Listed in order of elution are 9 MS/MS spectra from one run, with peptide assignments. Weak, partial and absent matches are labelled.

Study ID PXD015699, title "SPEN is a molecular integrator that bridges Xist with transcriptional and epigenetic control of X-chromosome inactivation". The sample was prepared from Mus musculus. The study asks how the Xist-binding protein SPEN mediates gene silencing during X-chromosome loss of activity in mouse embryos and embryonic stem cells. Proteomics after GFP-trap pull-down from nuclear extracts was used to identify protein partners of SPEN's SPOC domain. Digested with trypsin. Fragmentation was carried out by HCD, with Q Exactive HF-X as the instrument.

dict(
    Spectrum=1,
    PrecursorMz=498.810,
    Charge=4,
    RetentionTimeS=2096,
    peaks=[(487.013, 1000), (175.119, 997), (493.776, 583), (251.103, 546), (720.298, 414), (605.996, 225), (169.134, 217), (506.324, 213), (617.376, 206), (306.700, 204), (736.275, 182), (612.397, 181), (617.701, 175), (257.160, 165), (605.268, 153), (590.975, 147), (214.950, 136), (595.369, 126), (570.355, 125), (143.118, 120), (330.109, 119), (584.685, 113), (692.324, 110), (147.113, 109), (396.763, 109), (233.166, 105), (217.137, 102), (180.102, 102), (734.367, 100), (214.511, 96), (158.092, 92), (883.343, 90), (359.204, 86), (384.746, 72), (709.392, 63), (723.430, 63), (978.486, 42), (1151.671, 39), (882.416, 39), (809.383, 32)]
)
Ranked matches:
1) K[+14.0157]VLRDNIQGITKPAIRR, 0.80
2) KVLR[+14.0157]DNIQGITKPAIRR, 0.05
The site of the modification is ambiguous.
Taxon: Mus musculus
Fragment ions, assuming the first:
175.119 y1
169.134 b3-H2O++
506.324 y9++
617.376 y16+++
306.700 y5++
612.397 y5
595.369 y5-NH3
570.355 y10++
158.092 y1-NH3

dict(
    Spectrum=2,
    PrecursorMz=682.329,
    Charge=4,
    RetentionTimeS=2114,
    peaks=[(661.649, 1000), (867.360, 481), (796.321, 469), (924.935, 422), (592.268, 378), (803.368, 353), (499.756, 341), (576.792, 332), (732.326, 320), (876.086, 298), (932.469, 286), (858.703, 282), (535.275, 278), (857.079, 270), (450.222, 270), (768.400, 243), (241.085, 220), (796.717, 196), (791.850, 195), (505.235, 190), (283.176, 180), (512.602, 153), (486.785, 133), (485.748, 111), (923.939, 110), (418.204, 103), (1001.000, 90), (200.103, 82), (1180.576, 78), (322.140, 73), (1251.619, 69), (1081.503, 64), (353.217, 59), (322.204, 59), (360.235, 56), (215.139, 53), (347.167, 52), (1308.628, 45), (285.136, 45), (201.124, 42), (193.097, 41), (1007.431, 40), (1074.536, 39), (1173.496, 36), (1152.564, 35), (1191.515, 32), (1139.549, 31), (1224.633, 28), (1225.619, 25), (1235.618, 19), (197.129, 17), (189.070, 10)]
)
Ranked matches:
1) TGYEQFHSGPSPVDHDSLESKRPR, 0.90
Mods: none
Elemental formula: C117H176N36O40
Explained intensity: 14%
Taxon: Mus musculus
Fragment ions:
932.469 y17++
768.400 y13++
512.602 y13+++
486.785 y8++
1001.000 y18++
322.140 b3
322.204 y5++
215.139 y5+++
1007.431 b9
1074.536 y19++
1173.496 b11-H2O
1191.515 b11
1224.633 y10

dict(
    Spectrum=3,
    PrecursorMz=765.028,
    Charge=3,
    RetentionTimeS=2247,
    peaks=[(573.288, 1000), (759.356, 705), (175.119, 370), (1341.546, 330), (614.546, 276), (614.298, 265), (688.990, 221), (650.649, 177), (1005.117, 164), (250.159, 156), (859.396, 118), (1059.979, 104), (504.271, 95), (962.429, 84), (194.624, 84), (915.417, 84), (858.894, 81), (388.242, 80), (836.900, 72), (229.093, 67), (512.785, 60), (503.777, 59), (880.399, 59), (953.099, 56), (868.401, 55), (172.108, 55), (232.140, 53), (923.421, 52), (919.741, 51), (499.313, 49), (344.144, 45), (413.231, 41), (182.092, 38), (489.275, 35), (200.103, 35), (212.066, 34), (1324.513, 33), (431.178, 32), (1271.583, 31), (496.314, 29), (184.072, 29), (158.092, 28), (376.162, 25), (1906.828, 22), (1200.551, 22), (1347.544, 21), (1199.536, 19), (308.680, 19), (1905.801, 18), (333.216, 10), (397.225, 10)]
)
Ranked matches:
1) IDDSKEAMERANGMELDGRR, 0.80
Fragment ions:
759.356 b7
175.119 y1
688.990 y18+++
650.649 y17+++
859.396 y15-H2O++ isotope
1059.979 b19++
194.624 y3++
858.894 y15-H2O++
388.242 y3
344.144 b3
431.178 b4
158.092 y1-NH3
308.680 y5++

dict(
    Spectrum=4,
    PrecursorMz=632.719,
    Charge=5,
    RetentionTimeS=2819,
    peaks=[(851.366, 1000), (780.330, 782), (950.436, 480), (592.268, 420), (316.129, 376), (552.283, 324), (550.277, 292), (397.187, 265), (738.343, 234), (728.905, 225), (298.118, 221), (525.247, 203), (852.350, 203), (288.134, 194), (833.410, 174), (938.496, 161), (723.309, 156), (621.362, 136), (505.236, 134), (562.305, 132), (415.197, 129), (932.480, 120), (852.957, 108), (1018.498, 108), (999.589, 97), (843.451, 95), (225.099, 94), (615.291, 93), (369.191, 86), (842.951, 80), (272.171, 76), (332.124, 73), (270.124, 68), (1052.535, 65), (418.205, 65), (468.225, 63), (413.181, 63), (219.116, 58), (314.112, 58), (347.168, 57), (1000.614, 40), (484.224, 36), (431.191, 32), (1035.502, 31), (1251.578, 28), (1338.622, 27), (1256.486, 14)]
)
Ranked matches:
1) HSYFEKPKVDDEPMDVDKGPGSAKELIK, 0.55
Fragment ions:
950.436 b16-H2O++
738.343 b12++
728.905 y14++
562.305 y16+++
999.589 y10
843.451 y16++ isotope
225.099 b2
842.951 y16++

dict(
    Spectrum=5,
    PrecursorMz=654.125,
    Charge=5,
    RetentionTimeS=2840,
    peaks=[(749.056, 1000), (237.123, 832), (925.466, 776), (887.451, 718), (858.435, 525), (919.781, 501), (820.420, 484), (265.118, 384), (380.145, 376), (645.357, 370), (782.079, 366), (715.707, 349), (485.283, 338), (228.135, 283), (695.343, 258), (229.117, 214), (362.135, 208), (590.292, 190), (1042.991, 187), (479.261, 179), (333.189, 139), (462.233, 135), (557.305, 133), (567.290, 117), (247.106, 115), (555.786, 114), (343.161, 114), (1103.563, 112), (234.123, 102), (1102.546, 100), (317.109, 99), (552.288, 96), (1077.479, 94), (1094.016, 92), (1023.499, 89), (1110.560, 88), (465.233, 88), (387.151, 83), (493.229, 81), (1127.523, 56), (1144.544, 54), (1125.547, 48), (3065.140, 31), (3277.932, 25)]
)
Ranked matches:
1) YTDLNSNDVTGLRESEEKLKQQQQESAR, 0.90
Mods: none
Elemental formula: C134H220N42O53
Explained intensity: 66%
Taxon: Mus musculus
Fragment ions:
749.056 y19+++
237.123 a2
925.466 y24+++
887.451 y23+++
858.435 y22+++
820.420 y21+++
265.118 b2
380.145 b3
782.079 y20+++
228.135 int. LN
229.117 int. DL
362.135 b3-H2O
590.292 y5
333.189 y3
462.233 y4
247.106 b2-H2O
343.161 int. DLN
317.109 int. SND
465.233 a4
493.229 b4

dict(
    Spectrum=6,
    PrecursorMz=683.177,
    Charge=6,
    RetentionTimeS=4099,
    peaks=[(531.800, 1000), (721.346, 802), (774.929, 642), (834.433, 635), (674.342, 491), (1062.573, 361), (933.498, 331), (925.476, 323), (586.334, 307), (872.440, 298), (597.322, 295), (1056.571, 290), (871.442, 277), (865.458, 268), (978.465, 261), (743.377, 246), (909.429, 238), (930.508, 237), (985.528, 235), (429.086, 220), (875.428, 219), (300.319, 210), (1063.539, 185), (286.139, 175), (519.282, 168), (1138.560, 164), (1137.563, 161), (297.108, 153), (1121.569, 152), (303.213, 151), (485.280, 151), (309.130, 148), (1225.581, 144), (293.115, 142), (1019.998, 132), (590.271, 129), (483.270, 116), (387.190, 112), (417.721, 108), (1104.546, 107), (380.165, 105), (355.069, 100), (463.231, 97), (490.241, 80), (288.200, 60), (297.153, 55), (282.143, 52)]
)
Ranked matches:
1) LALQLHPDRNPDDPQAQEKFQDLGAAYEVLSDSEKR, 0.60
Fragment ions:
721.346 y6
834.433 y7
933.498 y8
743.377 b13++
286.139 int. DLG
519.282 y4
303.213 y2
1019.998 b18++
417.721 y7++
463.231 int. LHPD
297.153 int. PQA

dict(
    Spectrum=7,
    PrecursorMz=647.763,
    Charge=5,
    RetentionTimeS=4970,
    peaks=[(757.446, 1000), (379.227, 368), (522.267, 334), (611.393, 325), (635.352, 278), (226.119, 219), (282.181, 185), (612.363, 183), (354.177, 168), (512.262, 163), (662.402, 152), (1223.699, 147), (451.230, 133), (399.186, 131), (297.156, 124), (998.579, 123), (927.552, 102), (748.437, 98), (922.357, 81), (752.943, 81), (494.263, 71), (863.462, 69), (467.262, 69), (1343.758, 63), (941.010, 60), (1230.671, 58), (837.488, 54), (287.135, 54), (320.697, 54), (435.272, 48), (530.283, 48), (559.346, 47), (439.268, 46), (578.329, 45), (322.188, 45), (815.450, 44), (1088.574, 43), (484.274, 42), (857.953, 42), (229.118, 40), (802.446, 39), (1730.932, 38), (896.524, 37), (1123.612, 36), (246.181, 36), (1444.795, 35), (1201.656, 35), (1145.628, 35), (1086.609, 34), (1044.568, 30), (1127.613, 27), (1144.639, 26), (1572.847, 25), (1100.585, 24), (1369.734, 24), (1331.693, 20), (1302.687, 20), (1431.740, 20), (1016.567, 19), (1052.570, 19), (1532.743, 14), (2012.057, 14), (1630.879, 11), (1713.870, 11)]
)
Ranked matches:
1) ISVETISSLRGSITQGTPALPQAGIPTEALVK, 0.90
Mods: none
Elemental formula: C142H244N38O47
Explained intensity: 55%
Taxon: Mus musculus
Fragment ions:
757.446 y7
379.227 y7++
226.119 int. PQ
282.181 b3-H2O
354.177 int. PQAG
1223.699 y12
399.186 int. PTEA
297.156 int. PQA
927.552 y9
752.943 y15++
467.262 int. PQAGI
1343.758 b13
941.010 b19-H2O++
1230.671 b12
287.135 int. TQG
530.283 b5
559.346 y5
578.329 int. PALPQA
322.188 y6-NH3++
815.450 b16++
229.118 int. VE
1730.932 b17
246.181 y2
1444.795 b14
1145.628 b23-H2O++
1086.609 b10
1144.639 y23-NH3++
1572.847 b15

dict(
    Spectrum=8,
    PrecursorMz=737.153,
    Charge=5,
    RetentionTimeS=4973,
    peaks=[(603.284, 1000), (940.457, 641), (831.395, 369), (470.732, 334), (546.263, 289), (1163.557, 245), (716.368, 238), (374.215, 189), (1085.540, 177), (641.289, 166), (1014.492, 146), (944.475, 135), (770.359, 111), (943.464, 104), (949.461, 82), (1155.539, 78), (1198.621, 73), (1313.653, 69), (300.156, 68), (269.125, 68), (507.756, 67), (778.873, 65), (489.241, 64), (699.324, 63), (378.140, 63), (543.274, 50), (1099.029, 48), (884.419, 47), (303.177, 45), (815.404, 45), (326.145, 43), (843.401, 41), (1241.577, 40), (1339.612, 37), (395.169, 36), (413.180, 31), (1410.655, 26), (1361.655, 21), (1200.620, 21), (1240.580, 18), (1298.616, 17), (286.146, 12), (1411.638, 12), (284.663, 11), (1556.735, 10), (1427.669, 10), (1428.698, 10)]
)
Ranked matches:
1) ADLMDRLQAALDNEAGGRPAMEPGNGSLDLGGDAAGR, 0.99
Mods: none
Elemental formula: C149H245N49O56S2
Explained intensity: 81%
Taxon: Mus musculus
Fragment ions:
603.284 y7
940.457 b18-H2O++
831.395 y9
546.263 y6
1163.557 b22++
716.368 y8
374.215 y4
1085.540 b10
944.475 y10
770.359 b14-NH3++
943.464 b8
949.461 b18++
1198.621 b11
1313.653 b12
300.156 b3
269.125 int. PGN
507.756 b9++
778.873 b14++
489.241 y5
543.274 b10++
1099.029 b21++
884.419 b26+++
303.177 y3
815.404 b7
326.145 int. PGNG
1241.577 y14-H2O
1339.612 y15-NH3
413.180 int. PGNGS
1240.580 b24++
1556.735 b14

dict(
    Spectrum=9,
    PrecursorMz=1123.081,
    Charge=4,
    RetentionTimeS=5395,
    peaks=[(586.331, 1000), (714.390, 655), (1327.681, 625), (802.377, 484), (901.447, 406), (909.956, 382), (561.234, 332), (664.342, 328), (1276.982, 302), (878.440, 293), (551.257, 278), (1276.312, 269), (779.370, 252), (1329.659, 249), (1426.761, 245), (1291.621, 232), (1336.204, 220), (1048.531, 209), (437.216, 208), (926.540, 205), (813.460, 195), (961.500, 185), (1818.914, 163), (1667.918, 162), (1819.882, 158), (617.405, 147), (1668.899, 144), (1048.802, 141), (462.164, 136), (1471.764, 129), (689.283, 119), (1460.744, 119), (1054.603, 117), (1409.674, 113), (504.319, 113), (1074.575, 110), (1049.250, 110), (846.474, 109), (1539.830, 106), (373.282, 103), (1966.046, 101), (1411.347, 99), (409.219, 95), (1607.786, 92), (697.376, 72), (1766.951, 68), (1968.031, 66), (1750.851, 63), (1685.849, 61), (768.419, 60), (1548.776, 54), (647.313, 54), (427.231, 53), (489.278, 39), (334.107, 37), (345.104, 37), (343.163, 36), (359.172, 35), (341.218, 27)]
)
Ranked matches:
1) LGEHNIDVLEGNEQFINAAK[+14.0157]IITHPNFNGNTLDNDIMLIK, 0.90
Mods: methylation on K20
Elemental formula: C198H314N54O63S
Explained intensity: 46%
Taxon: Sus scrofa
Fragment ions:
1327.681 b24-NH3++
901.447 y16-NH3++
909.956 y16++
664.342 b6
878.440 b8
551.257 b5
779.370 b7
1329.659 y12-NH3
1291.621 b12
1336.204 b24++
1048.531 b28+++
437.216 b4
961.500 y8
1818.914 y16
617.405 y5
1460.744 y13
504.319 y4
1074.575 y9
846.474 y7
373.282 y3
409.219 a4
1607.786 y14
647.313 b6-NH3
345.104 int. DND
343.163 int. NID
359.172 int. PNF